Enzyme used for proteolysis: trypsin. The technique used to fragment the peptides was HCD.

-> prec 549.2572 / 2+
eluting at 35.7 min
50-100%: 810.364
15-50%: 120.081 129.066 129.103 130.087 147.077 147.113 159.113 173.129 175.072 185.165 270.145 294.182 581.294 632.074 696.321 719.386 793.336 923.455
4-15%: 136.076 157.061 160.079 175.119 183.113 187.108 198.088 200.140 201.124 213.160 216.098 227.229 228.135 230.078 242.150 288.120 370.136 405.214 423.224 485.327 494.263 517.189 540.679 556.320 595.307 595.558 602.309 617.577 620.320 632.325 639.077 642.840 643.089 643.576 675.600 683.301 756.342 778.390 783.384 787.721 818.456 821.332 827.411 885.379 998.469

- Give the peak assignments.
  147.113 y_1 +K; 294.182 y_2 +F; 423.224 y_3 +E; 494.263 y_4 +A; 581.294 y_5 +S; 696.321 y_6 +D; 810.364 y_7 +N; 923.455 y_8 +I; 175.072 b_2 +SS; 129.103 y_1-18; 130.087 y_1-17; 405.214 y_3-18; 793.336 y_7-17; 157.061 b_2-18; 270.145 b_3-18; 147.077 a_2; 173.129 int SI-28; 183.113 int SI-18; 200.140 int IN-28; 201.124 int SI; 228.135 int IN; 230.078 int ND; 288.120 int SAE; 120.081 immonium F

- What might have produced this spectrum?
  1. SSINDSAEFK (probable)

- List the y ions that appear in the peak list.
  y1, y2, y3, y4, y5, y6, y7 and y8.

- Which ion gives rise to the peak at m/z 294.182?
  m/z 294.182 is assigned as y_2, that is, the last 2 residues (FK), charge 1+.

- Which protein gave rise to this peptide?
  Unconventional myosin-Id (myo1d, E7F9L8), residues 239 to 248.

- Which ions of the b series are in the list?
  b2.